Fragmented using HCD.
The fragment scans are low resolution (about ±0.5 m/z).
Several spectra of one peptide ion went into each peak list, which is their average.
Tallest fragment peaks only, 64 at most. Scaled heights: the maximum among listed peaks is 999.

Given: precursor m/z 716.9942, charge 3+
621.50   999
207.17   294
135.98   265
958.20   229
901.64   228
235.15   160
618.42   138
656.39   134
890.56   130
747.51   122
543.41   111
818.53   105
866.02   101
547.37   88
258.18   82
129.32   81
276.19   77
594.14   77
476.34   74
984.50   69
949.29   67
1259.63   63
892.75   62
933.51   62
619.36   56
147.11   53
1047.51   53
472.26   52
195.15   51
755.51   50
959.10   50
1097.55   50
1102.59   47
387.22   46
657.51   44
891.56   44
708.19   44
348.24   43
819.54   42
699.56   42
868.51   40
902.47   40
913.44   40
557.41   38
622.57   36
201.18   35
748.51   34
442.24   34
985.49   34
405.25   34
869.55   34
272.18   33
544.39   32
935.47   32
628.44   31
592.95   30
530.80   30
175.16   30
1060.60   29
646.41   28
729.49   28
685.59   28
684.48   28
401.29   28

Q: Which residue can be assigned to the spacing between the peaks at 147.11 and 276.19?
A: The distance between the peaks is 129.08, which fits the residue mass of glutamate (E), 129.04.

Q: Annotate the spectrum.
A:
| m/z | ion |
|---|---|
| 147.11 | y1 |
| 276.19 | y2 |
| 405.25 | y3 |
| 476.34 | y4 |
| 547.37 | y5 |
| 618.42 | y6 |
| 818.53 | y8 |
| 933.51 | y9 |
| 1047.51 | y10 |
| 1259.63 | y12 |
| 866.02 | y16 2+ |
| 901.64 | y17 2+ |
| 958.20 | y18 2+ |
| 235.15 | b2 |
| 348.24 | b3 |
| 646.41 | b6 |
| 890.56 | b8 |
| 1102.59 | b10 |
| 258.18 | y2-H2O |
| 387.22 | y3-H2O |
| 729.49 | y7-H2O |
| 621.50 | y12-H2O 2+ |
| 401.29 | b4-H2O |
| 472.26 | b5-H2O |
| 628.44 | b6-H2O |
| 207.17 | a2 |
| 747.51 | y7 or a7 |
| 619.36 | y6 iso1 |
| 819.54 | y8 iso1 |
| 891.56 | b8 iso1 |

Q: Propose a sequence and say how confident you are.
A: AYIAAREDPDNDAEAAAEEK (99%)